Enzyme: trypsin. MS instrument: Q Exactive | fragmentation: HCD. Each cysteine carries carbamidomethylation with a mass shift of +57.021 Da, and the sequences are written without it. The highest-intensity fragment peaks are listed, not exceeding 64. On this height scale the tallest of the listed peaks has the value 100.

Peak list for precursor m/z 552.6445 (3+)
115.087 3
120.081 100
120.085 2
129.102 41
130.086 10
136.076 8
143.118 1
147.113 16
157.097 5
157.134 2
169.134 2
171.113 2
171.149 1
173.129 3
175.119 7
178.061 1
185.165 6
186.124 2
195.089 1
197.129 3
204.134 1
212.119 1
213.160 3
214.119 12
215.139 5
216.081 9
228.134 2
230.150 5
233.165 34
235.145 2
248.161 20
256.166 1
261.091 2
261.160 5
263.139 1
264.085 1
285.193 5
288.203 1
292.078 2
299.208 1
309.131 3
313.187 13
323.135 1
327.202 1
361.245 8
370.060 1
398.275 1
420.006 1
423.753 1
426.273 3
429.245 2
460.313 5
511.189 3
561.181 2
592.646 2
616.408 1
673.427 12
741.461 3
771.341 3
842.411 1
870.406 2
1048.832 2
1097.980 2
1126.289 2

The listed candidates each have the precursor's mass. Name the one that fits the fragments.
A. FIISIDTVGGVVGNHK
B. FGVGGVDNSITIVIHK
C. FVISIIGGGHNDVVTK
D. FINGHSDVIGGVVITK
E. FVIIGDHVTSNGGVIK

Candidate D, FINGHSDVIGGVVITK.

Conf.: 0.99
Peaks accounted for: 120.081 = F immonium, 129.102 = y1-H2O, 130.086 = y1-NH3, 143.118 = internal IG-CO, 147.113 = y1, 157.097 = internal GV, 171.113 = internal IG, 185.165 = internal VI-CO, 195.089 = internal GH, 197.129 = internal IT-H2O, 213.160 = internal VI, 214.119 = internal GGV, 215.139 = internal IT, 228.134 = internal IN, 230.150 = y2-H2O, 233.165 = a2, 248.161 = y2, 256.166 = internal GVV, 261.160 = b2, 309.131 = internal NGH, 313.187 = internal GGVV, 327.202 = internal VIGG, 361.245 = y3, 460.313 = y4, 616.408 = y6, 673.427 = y7, 771.341 = b7, 842.411 = a8, 870.406 = b8